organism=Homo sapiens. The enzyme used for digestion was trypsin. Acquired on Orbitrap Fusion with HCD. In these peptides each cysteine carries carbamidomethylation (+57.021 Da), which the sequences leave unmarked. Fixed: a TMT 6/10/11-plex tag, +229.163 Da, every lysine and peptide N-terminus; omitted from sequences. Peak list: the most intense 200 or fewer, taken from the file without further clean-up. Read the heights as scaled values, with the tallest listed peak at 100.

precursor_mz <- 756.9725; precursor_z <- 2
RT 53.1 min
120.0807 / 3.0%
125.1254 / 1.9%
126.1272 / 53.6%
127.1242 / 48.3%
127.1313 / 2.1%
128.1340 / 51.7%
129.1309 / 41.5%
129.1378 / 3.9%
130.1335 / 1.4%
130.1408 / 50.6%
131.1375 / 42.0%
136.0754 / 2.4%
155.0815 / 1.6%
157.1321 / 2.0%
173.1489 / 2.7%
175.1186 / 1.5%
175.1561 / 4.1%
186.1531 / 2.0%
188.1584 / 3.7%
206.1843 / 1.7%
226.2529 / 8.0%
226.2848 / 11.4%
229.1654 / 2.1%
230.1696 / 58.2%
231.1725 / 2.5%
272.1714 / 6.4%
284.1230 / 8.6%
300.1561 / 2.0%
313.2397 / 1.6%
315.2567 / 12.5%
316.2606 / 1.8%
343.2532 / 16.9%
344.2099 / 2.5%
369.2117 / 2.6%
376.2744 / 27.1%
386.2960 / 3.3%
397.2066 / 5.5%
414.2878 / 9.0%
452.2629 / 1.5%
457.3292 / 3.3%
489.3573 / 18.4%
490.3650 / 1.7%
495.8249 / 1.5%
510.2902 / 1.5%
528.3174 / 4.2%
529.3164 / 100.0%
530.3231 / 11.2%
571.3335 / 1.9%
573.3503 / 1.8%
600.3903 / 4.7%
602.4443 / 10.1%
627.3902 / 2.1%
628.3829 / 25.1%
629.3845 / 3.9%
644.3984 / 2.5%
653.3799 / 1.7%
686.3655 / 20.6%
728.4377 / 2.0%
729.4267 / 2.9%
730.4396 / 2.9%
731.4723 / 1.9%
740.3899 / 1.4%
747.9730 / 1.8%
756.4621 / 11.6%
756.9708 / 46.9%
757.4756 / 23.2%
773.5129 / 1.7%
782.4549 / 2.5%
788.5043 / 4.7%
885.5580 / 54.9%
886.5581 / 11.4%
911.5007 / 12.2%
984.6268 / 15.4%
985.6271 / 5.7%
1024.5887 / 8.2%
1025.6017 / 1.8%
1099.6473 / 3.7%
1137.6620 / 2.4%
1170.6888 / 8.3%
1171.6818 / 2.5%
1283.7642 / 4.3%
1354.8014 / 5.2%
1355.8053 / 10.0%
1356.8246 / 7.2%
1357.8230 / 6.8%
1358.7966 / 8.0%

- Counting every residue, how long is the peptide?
  The peptide is 10 residues long.

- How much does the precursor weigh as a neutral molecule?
  First m/z − 1.00728, then × 2: 1511.930 Da.

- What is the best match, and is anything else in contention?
  LADVPGEILK
Posterior probability: 99%

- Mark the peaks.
  - reporter, 126.13
- reporter, 127.12
- reporter, 127.13
- reporter, 128.13
- reporter, 129.13
- reporter, 129.14
- reporter, 130.13
- reporter, 130.14
- reporter, 131.14
- internal PG, 155.08
- cleaved tag, 230.17
- cleaved tag iso1, 231.17
- internal PGE, 284.12
- internal GEI, 300.16
- a1, 315.26
- a1 iso1, 316.26
- b1, 343.25
- y1, 376.27
- a2, 386.30
- internal PGEI, 397.21
- b2, 414.29
- y2, 489.36
- y2 iso1, 490.37
- internal PGEIL, 510.29
- b3, 529.32
- b3 iso1, 530.32
- a4, 600.39
- y3, 602.44
- b4, 628.38
- b4 iso1, 629.38
- precursor-H2O²⁺, 747.97
- precursor²⁺, 756.97
- precursor²⁺ iso1, 757.48
- b6, 782.45
- y5, 788.50
- y6, 885.56
- y6 iso1, 886.56
- b7, 911.50
- y7, 984.63
- y7 iso1, 985.63
- b8, 1024.59
- y8, 1099.65
- b9, 1137.66
- y9, 1170.69

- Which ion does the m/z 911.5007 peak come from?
  The peak at m/z 911.5007 comes from b7, that is, the first 7 residues (LADVPGE), charge 1+.

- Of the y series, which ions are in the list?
  y1, y2, y3, y5, y6, y7, y8 and y9.

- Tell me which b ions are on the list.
  b1, b2, b3, b4, b6, b7, b8 and b9.